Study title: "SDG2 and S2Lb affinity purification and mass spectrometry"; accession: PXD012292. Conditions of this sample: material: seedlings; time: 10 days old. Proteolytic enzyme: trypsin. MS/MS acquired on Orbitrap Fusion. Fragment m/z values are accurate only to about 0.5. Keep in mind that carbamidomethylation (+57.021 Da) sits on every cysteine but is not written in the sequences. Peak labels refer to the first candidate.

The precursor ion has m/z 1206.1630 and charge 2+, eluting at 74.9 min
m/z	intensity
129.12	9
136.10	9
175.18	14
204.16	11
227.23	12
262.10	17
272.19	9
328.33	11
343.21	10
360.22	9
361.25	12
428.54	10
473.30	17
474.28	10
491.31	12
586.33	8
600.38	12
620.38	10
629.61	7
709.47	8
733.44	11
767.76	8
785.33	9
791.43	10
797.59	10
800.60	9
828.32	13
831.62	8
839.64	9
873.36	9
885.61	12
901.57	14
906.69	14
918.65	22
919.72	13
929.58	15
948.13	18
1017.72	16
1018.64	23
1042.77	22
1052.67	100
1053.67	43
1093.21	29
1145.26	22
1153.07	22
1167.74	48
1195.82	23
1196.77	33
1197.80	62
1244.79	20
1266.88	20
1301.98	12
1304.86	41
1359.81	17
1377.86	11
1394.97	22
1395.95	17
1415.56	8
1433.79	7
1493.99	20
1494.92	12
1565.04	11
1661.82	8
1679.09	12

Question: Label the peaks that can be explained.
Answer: y2 at 262.10; y3 at 361.25; y9 at 1052.67; y10 at 1167.74; y11 at 1266.88; y12 at 1394.97; y13 at 1493.99; y14 at 1565.04; y15 at 1679.09; y18++ at 1042.77; y19++ at 1093.21; b2 at 227.23; b3 at 328.33; b4 at 491.31; b6 at 733.44; b8 at 918.65; b9 at 1017.72; b11 at 1244.79; b12 at 1359.81; y1-H2O at 129.12; y3-H2O at 343.21; y12-NH3 at 1377.86; b4-H2O at 473.30; b5-H2O at 586.33; b8-NH3 at 901.57; precursor-H2O++ at 1196.77; imm(Y) at 136.10; b8 13C at 919.72; y9 13C at 1053.67; y12 13C at 1395.95; y13 13C at 1494.92

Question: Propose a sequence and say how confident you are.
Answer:
1. LITYLENAVQVDPERPVLVDK - 0.99

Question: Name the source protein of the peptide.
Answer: Carbamoyl phosphate synthase arginine-specific large chain, chloroplastic (CARB, Q42601), residues 837 to 857; number of other genes with the same peptide: 3.